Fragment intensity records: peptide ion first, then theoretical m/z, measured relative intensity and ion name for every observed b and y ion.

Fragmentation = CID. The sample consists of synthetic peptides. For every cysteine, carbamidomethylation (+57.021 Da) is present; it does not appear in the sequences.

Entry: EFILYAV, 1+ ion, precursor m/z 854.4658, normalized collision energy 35
[277.118:4] b2
[352.187:2] y3
[390.202:10] b3
[465.271:6] y4
[503.286:13] b4
[578.355:3] y5
[666.350:53] b5
[737.387:100] b6

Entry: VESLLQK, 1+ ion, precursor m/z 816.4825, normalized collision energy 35
[275.171:16] y2
[316.150:17] b3
[388.255:24] y3
[429.234:10] b4
[501.340:8] y4
[542.318:22] b5
[588.372:100] y5
[670.377:27] b6
[717.414:9] y6

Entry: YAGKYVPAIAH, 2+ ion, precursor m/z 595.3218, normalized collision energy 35
[227.114:22] y2
[235.108:11] b2
[254.648:2] y5^2
[292.129:4] b3
[304.182:3] y6^2
[340.198:9] y3
[341.682:4] b6^2
[385.713:2] y7^2
[390.208:4] b7^2
[411.235:5] y4
[420.224:21] b4
[425.727:7] b8^2
[449.761:14] y8^2
[478.272:64] y9^2
[482.269:9] b9^2
[508.288:96] y5
[513.790:19] y10^2
[517.787:8] b10^2
[583.287:19] b5
[607.356:35] y6
[682.356:63] b6
[770.420:95] y7
[779.409:3] b7
[850.446:12] b8
[898.515:3] y8
[955.536:23] y9
[963.530:39] b9
[1034.567:100] b10

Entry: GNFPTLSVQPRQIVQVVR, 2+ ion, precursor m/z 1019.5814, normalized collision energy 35
[373.256:3] y3
[416.193:1] b4
[501.314:7] y4
[517.241:3] b5
[547.843:3] y9^2
[599.322:3] b11^2
[600.383:9] y5
[611.873:7] y10^2
[630.325:6] b6
[661.407:10] y11^2
[663.352:3] b12^2
[704.923:6] y12^2
[713.467:11] y6
[717.357:6] b7
[719.894:4] b13^2
[761.465:14] y13^2
[769.428:3] b14^2
[811.989:3] y14^2
[816.425:11] b8
[833.457:9] b15^2
[841.525:20] y7
[860.515:30] y15^2
[882.991:9] b16^2
[932.526:10] b17^2
[934.049:21] y16^2
[944.484:14] b9
[991.071:27] y17^2
[997.627:100] y8
[1041.536:3] b10
[1094.679:16] y9
[1197.637:11] b11
[1222.738:4] y10
[1321.806:4] y11
[1325.696:7] b12
[1408.838:6] y12
[1438.780:9] b13
[1537.849:13] b14
[1665.907:7] b15
[1764.976:7] b16
[1864.044:49] b17

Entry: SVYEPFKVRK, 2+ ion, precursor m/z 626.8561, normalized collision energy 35
[187.108:2] b2
[303.214:4] y2
[350.171:11] b3
[387.753:28] y6^2
[402.282:5] y3
[452.274:7] y7^2
[479.214:7] b4
[530.377:6] y4
[533.806:76] y8^2
[553.803:14] b9^2
[583.340:6] y9^2
[677.446:4] y5
[774.498:100] y6
[903.541:14] y7
[950.498:4] b8
[1066.604:17] y8
[1106.599:1] b9

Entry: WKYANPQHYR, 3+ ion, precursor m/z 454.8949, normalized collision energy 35
[158.094:2] b2^2
[175.119:3] y1
[238.124:3] y3^2
[315.182:9] b2
[338.182:9] y2
[350.680:53] y5^2
[380.692:5] b6^2
[407.701:12] y6^2
[443.220:40] y7^2
[444.722:12] b7^2
[475.241:27] y3
[478.245:3] b3
[513.251:3] b8^2
[524.752:100] y8^2
[549.282:2] b4
[588.799:31] y9^2
[594.783:13] b9^2
[603.300:4] y4
[663.325:9] b5
[700.353:13] y5
[814.395:2] y6

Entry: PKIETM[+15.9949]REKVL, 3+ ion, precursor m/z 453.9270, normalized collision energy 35
[226.155:11] b2
[231.170:4] y2
[339.239:4] b3
[436.737:4] b7^2
[446.750:8] y7^2
[468.282:3] b4
[488.308:3] y4
[501.258:3] b8^2
[511.271:11] y8^2
[565.305:24] b9^2
[567.813:100] y9^2
[569.329:13] b5
[614.840:13] b10^2
[631.860:19] y10^2

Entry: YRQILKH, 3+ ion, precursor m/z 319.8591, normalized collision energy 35
[156.077:100] y1
[199.132:9] y3^2
[224.619:12] b3^2
[255.674:7] y4^2
[281.161:4] b4^2
[284.172:21] y2
[337.703:4] b5^2
[397.256:59] y3
[397.753:31] y6^2
[401.750:4] b6^2
[448.230:66] b3
[510.340:5] y4
[561.314:21] b4
[674.398:6] b5

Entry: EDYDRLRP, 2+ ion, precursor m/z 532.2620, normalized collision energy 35
[245.077:2] b2
[271.182:29] y4^2
[272.172:2] y2
[328.696:2] y5^2
[385.256:8] y3
[396.680:1] b6^2
[408.140:1] b3
[410.227:90] y6^2
[467.741:15] y7^2
[474.730:45] b7^2
[523.167:100] b4
[679.268:2] b5
[792.352:1] b6
[948.453:1] b7

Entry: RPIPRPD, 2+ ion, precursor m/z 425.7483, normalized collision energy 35
[231.098:38] y2
[232.653:5] b4^2
[254.161:15] b2
[310.703:69] b5^2
[347.698:14] y6^2
[359.230:23] b6^2
[367.245:33] b3
[387.199:7] y3
[464.298:6] b4
[484.251:30] y4
[597.336:9] y5
[620.399:8] b5
[694.388:100] y6

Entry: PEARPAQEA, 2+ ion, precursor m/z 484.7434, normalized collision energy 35
[219.098:3] y2
[227.103:9] b2
[298.140:5] b3
[375.698:5] b7^2
[436.217:1] y8^2
[440.220:100] b8^2
[454.241:19] b4
[515.246:9] y5
[622.331:3] b6
[671.347:2] y6
[742.384:22] y7
[750.389:33] b7
[871.427:2] y8

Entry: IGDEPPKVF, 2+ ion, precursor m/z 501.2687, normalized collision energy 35
[166.086:12] y1
[171.113:4] b2
[245.655:1] y4^2
[265.155:6] y2
[286.140:14] b3
[294.181:4] y5^2
[369.195:4] b7^2
[393.250:2] y3
[415.182:53] b4
[416.216:13] y7^2
[418.729:13] b8^2
[444.727:1] y8^2
[490.302:9] y4
[512.235:2] b5
[587.355:100] y5
[609.288:1] b6
[716.398:9] y6
[737.383:12] b7
[831.425:12] y7
[836.451:33] b8
[888.446:15] y8

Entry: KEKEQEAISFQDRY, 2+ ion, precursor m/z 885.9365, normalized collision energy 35
[258.145:1] b2
[338.182:21] y2
[386.240:8] b3
[453.209:5] y3
[515.282:7] b4
[581.268:15] y4
[643.341:5] b5
[693.320:2] y11^2
[728.336:26] y5
[757.368:74] y12^2
[772.384:26] b6
[795.400:34] b13^2
[815.368:100] y6
[821.889:43] y13^2
[843.421:20] b7
[928.452:43] y7
[956.505:58] b8
[999.489:64] y8
[1043.537:17] b9
[1128.532:33] y9
[1190.605:14] b10
[1256.591:43] y10
[1318.664:7] b11
[1385.633:30] y11
[1433.691:24] b12
[1513.728:6] y12
[1642.771:3] y13

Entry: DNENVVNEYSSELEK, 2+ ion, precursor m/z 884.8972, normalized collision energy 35
[276.155:2] y2
[359.120:4] b3
[389.239:8] y3
[428.208:1] y7^2
[473.163:7] b4
[492.730:2] y8^2
[518.282:6] y4
[572.231:46] b5
[605.314:15] y5
[671.299:24] b6
[692.346:33] y6
[705.841:2] y12^2
[770.362:8] y13^2
[785.342:9] b7
[827.384:3] y14^2
[855.409:37] y7
[914.385:12] b8
[984.452:24] y8
[1077.448:12] b9
[1098.495:98] y9
[1164.480:6] b10
[1197.563:100] y10
[1251.512:1] b11
[1296.632:12] y11
[1380.555:6] b12
[1410.675:12] y12
[1493.639:3] b13
[1622.682:6] b14